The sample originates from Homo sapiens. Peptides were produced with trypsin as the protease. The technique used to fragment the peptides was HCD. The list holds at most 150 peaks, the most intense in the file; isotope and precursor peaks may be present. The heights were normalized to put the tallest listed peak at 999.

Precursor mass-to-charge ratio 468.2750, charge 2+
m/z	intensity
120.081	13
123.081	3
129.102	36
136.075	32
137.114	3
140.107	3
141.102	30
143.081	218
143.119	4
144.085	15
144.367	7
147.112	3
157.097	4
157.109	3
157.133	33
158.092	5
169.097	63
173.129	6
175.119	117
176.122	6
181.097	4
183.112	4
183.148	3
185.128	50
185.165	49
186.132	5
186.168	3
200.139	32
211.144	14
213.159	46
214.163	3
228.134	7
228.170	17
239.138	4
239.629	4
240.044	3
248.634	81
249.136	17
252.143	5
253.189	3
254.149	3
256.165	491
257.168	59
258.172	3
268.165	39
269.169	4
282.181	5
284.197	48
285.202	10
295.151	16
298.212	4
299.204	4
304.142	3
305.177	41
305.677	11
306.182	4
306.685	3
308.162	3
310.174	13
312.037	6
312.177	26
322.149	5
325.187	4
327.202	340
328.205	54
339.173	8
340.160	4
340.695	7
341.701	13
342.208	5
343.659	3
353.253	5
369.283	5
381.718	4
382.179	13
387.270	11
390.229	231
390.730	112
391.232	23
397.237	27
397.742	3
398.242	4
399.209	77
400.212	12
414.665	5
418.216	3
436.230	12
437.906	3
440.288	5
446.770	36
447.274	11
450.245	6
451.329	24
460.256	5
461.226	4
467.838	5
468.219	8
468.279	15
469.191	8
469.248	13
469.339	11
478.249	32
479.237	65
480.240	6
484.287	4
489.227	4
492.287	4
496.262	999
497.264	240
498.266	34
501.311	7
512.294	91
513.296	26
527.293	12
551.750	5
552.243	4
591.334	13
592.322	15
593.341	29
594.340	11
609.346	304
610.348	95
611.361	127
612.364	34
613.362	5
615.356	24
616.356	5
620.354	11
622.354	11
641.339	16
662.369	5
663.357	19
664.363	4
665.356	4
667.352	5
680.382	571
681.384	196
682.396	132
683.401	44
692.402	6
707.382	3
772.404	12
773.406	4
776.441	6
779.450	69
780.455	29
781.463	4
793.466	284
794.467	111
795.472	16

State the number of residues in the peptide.
A total of 8 residues.

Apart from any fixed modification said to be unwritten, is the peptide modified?
Yes, it bears carbamylation on the N-terminus.

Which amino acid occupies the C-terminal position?
Arginine (R).

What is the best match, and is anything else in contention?
(+43.01)-VLALPSHR
Confidence in the match: 0.99

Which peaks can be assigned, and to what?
[(143.081, "b1"), (144.085, "b1 13C"), (157.109, "y1-18"), (157.133, "LA-28 internal"), (158.092, "y1-17"), (175.119, "y1"), (176.122, "y1 13C"), (183.148, "LP-28 internal"), (185.128, "LA internal"), (186.132, "LA internal 13C"), (211.144, "LP internal"), (228.170, "a2"), (239.629, "y4-18(2+)"), (248.634, "y4(2+)"), (249.136, "y4(2+) 13C"), (256.165, "b2"), (257.168, "b2 13C"), (258.172, "b2 13C2"), (282.181, "ALP internal"), (295.151, "y2-17"), (298.212, "LAL internal"), (299.204, "a3"), (304.142, "PSH-18 internal"), (305.177, "y5(2+)"), (305.677, "y5(2+) 13C"), (312.177, "y2"), (322.149, "PSH internal"), (327.202, "b3"), (328.205, "b3 13C"), (340.695, "y6(2+)"), (382.179, "y3-17"), (397.237, "y7(2+)"), (397.742, "y7(2+) 13C"), (399.209, "y3"), (400.212, "y3 13C"), (440.288, "b4"), (478.249, "y4-18"), (479.237, "y4-17"), (480.240, "y4-17 13C"), (496.262, "y4"), (497.264, "y4 13C"), (498.266, "y4 13C2"), (591.334, "y5-18"), (592.322, "y5-17"), (609.346, "y5"), (610.348, "y5 13C"), (662.369, "y6-18"), (663.357, "y6-17"), (664.363, "y6-17 13C"), (680.382, "y6"), (681.384, "y6 13C"), (776.441, "y7-17"), (793.466, "y7"), (794.467, "y7 13C"), (795.472, "y7 13C2")]